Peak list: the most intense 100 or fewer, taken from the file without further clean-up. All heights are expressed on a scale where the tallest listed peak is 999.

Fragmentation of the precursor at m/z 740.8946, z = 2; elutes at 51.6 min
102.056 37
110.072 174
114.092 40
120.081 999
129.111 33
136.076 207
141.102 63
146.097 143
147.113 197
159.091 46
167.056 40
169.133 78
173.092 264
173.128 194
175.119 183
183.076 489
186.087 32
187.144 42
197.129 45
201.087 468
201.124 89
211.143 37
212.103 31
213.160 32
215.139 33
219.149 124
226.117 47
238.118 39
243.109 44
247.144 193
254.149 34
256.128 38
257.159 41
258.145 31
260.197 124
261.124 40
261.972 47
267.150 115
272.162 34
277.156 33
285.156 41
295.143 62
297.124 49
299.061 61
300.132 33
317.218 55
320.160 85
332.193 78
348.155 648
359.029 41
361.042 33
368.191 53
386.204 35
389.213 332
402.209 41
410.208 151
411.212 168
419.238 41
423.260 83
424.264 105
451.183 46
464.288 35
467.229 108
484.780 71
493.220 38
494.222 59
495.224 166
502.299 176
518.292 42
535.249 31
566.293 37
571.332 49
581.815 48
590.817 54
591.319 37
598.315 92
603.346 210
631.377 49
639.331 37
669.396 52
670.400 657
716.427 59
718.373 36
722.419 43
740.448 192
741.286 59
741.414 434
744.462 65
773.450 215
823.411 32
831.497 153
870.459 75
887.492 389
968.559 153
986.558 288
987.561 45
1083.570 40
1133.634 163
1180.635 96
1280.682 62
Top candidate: [Delta:H(2)C(2)]-SSFFVNGLTLGGQK
How sure: fairly confident, 90%
Mods: an acetaldehyde adduct on the N-terminus | Theoretical neutral mass: 1479.7722 Da | Precursor error: +1.7 ppm | Matched intensity: 55% | Cleavages seen: 11 of 13 | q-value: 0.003 | Protein: Profilin (PFN1, A0A8C0PGH0) | Neutral mass: 1479.775 Da | Order not fixed by the main ion series: S1-S2, G12-Q13
Peak assignments: Imm-F (120.081) | y1 (147.113) | a2 (173.092) | b2-H2O (183.076) | internal GQ (186.087) | internal LT-CO (187.144) | internal LT-H2O (197.129) | b2 (201.087) | internal LT (215.139) | internal FV-CO (219.149) | internal GGQ (243.109) | internal FV (247.144) | internal GLT-H2O (254.149) | y2-H2O (257.159) | y2-NH3 (258.145) | internal FF-CO (267.150) | internal GLT (272.162) | internal NGL (285.156) | internal FF (295.143) | a3 (320.160) | y3 (332.193) | b3 (348.155) | internal NGLT (386.204) | y4 (389.213) | a4 (467.229) | y10-H2O(2+) (484.780) | b4 (495.224) | y5 (502.299) | y6 (603.346) | y7 (716.427) | y8 (773.450) | y9-NH3 (870.459) | y9 (887.492) | y10-H2O (968.559) | y10 (986.558) | y10+i (987.561) | y11 (1133.634)

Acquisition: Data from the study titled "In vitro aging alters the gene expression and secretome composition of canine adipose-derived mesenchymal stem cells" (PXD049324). The material is from Canis lupus familiaris. Sample details: strain: adipose-derived mesenchymal stem cells; material: secretome (conditioned culture medium); health: healthy donor; medium: serum-free DMEM low glucose, 48 h; extract: TCA/deoxycholate protein precipitation, trypsin digest. Protein cleavage by trypsin. Instrument used: Q Exactive Plus.